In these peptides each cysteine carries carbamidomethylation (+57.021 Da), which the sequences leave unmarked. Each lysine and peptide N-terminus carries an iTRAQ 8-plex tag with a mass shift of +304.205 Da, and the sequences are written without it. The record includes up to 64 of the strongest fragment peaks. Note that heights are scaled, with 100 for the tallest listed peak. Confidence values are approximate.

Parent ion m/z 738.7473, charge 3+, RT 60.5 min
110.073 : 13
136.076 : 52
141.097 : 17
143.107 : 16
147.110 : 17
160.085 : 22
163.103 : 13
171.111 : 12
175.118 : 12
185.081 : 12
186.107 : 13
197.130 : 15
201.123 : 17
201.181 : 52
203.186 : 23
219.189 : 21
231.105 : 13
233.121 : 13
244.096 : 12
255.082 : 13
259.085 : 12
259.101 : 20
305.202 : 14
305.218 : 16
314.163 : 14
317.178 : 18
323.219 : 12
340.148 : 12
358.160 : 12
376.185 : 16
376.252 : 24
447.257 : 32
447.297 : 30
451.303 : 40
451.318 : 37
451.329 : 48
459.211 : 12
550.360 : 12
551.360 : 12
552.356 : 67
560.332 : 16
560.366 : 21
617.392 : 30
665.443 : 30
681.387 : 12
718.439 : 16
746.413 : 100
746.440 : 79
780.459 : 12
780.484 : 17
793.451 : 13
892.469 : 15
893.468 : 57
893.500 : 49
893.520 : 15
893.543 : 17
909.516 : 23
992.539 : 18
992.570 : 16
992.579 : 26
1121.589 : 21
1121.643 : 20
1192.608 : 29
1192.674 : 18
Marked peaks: y1 +K (451.318); y2 +T (552.356); y3 +L (665.443); y4 +D (780.484); y5 +E (909.516); b1 +A (376.252); b3 +AL (560.366); b4 +G (617.392); b5 +E (746.440); b6 +F (893.500); b7 +V (992.570); b9 +EA (1192.674); a5 (718.439); int(IED-H2O) (340.148); int(IED) (358.160); int(EFV) (376.185); int(EDLT) (459.211)
Assignment: AALGEFVEAIEDLTK
ID confidence: 99%
Mods: only the fixed ones | Elemental formula: C86[13C]14H164N22[15N]2O31 | Precursor error: -9.2 ppm | Matched intensity: 32% | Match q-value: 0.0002 | Observed mass: 2213.220 Da | Residues the ladder does not order: A2-L3, E8-A9

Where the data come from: The sample comes from Arachis hypogaea. Experimental condition: run type: fraction series; material: shell; extract: high-pH reversed-phase peptide fraction; itraq channels: mixed treatment conditions. The proteins were cleaved with trypsin. Mass spectrometer used: TripleTOF 5600.